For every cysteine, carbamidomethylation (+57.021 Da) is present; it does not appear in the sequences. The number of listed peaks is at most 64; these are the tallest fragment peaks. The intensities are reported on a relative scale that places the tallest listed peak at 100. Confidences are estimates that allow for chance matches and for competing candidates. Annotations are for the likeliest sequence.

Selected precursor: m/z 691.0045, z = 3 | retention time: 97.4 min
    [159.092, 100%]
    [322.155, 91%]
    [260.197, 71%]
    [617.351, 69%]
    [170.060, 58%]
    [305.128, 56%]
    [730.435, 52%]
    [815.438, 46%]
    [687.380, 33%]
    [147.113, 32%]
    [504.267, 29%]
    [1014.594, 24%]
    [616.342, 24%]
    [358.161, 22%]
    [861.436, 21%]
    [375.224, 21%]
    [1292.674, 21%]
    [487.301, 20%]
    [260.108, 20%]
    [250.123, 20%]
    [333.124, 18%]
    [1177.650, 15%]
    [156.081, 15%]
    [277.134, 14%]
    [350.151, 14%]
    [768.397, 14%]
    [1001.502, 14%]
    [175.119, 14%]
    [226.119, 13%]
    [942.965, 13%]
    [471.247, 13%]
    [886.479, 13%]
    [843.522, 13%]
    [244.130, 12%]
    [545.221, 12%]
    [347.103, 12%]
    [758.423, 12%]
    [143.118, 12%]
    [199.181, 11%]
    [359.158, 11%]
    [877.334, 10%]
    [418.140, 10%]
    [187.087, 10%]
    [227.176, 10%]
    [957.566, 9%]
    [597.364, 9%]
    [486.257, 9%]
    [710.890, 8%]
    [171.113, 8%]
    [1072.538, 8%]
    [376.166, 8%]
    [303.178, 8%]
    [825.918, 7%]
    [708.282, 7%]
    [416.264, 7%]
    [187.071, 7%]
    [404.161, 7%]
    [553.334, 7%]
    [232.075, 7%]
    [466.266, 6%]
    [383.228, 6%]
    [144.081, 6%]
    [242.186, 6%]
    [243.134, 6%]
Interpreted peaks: 147.113 (y1+) | 260.197 (y2+) | 375.224 (y3+) | 504.267 (y4+) | 617.351 (y5+) | 730.435 (y6+) | 843.522 (y7+) | 957.566 (y8+) | 1014.594 (y9+) | 1177.650 (y10+) | 1292.674 (y11+) | 710.890 (y12++) | 768.397 (y13++) | 825.918 (y14++) | 861.436 (y15++) | 942.965 (y16++) | 350.151 (b2+) | 242.186 (y2-H2O+) | 486.257 (y4-H2O+) | 877.334 (b7-NH3+) | 322.155 (a2+) | 187.071 (internal AD) | 199.181 (internal LL-CO) | 227.176 (internal LL) | 243.134 (internal LE) | 244.130 (internal DK) | 358.161 (internal LED) | 359.158 (internal DDK) | 471.247 (internal LLED) | 159.092 (imm(W))
Putative IDs: {"WYADDKDYGNLLLEDLK": "99%"}
Theoretical neutral mass: 2069.9946 Da | Share of listed intensity explained: 58% | Cleavages seen: 16 of 16 | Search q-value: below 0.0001 | From protein: Small ribosomal subunit protein uS3 (rpsC, A1B033) | Protein positions: 22-38 | Precursor neutral mass: 2069.992 Da | Residues whose order the peaks leave open: none
Apparently also in the isolation window: GLPTALTLACADAGAAEALQR (3+, m/z 690.69): 171.113 (b2+) | 175.119 (y1+) | 303.178 (y2+) | 416.264 (y3+) | 487.301 (y4+) | 553.334 (b6+) | 616.342 (y5+) | 687.380 (y6+) | 815.438 (y8+) | 886.479 (y9+) | 1001.502 (y10+) | 1072.538 (y11+)

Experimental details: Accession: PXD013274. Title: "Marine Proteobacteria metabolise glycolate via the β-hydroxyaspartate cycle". The biological material was derived from Paracoccus denitrificans PD1222. Conditions of this sample: strain: PD1222; material: cells; time: mid-exponential phase; extract: SDS lysate, tryptic peptides (SP3). Proteins were digested with trypsin. Which instrument? Q Exactive.